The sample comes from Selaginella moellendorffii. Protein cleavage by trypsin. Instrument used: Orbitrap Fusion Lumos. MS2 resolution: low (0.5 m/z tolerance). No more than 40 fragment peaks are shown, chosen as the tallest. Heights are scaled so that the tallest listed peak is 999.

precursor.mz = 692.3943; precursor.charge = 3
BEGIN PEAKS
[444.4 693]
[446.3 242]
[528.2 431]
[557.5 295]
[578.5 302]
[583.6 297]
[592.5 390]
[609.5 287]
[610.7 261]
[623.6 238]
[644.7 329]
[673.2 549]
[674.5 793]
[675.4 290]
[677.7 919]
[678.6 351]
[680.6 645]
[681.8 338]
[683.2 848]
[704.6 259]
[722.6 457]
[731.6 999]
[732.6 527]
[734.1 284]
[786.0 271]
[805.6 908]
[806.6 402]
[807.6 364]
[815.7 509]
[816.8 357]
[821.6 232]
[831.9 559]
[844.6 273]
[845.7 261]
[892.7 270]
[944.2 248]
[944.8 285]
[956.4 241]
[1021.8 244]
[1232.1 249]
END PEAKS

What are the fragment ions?
444.4 = y4; 557.5 = y5; 644.7 = y6; 731.6 = y7; 844.6 = y8; 528.2 = y10(2+); 592.5 = y11(2+); 677.7 = y13(2+); 734.1 = y14(2+); 815.7 = y15(2+); 944.2 = y18(2+); 446.3 = b5; 609.5 = b6; 722.6 = b7; 821.6 = b8; 892.7 = b9; 1021.8 = b10; 673.2 = b13(2+); 583.6 = y11-H2O(2+); 704.6 = b7-H2O; 956.4 = b19-H2O(2+); 732.6 = y7 isotope

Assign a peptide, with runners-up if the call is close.
* STSAVYIVAEPLLSSLPTVK (99%)

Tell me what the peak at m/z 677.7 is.
The peak at m/z 677.7 is the ion y13(2+), which here means the last 13 residues (VAEPLLSSLPTVK), charge 2+.

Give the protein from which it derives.
isoleucine--tRNA ligase (SELMODRAFT_269269, D8SVT8), residues 254 to 273 (shared; other genes: 1).

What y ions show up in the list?
y4, y5, y6, y7, y8, y10, y11, y13, y14, y15 and y18.

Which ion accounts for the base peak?
m/z 731.6 is assigned as y7, that is, the last 7 residues (SSLPTVK), charge 1+.